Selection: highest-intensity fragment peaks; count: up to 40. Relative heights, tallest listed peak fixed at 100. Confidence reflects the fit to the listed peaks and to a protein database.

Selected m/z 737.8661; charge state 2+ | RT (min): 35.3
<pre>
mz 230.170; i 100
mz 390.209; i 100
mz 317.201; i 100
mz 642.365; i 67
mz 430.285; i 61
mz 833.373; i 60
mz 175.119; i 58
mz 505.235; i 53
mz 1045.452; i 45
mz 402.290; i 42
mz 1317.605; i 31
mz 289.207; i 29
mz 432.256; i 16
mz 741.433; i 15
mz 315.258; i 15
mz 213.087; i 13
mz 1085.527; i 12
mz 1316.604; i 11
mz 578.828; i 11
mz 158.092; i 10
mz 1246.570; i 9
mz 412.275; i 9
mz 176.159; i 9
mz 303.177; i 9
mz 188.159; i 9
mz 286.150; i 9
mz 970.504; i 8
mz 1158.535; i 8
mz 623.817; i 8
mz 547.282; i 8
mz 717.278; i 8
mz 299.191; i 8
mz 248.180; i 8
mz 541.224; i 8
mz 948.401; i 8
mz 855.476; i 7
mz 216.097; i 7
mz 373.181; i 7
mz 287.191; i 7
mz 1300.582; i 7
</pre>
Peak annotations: {"y1": 175.119, "y2": 303.177, "y3": 390.209, "y4": 505.235, "y7": 833.373, "y8": 948.401, "y9": 1045.452, "y10": 1158.535, "b1": 317.201, "b2": 430.285, "b4": 642.365, "b5": 741.433, "b6": 855.476, "b7": 970.504, "b8": 1085.527, "y1-NH3": 158.092, "y2-NH3": 286.150, "y3-NH3": 373.181, "y6-NH3": 717.278, "b2-H2O": 412.275, "a1": 289.207, "a2": 402.290, "int. PD": 213.087, "int. SQ": 216.097, "int. PDVND": 541.224, "whole tag": 230.170}
Proposed peptide: (tmt)-SLPDVNDDSQR (confident)
PTMs: a TMT 6/10/11-plex tag on the N-terminus; Intensity explained: 85%; Cleavages seen: 10 of 10; Measured neutral mass: 1473.718 Da; Order not fixed by the main ion series: none

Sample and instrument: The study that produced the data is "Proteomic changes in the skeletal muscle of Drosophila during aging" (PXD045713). Organism: Drosophila melanogaster. Sample conditions: run type: fraction series; strain: w1118; material: thorax (skeletal muscle), male; mixed conditions: age 1 week and 8 weeks; fraction: 2. Proteolysis: trypsin. The mass spectrometer used was Orbitrap Fusion, with HCD as the fragmentation method.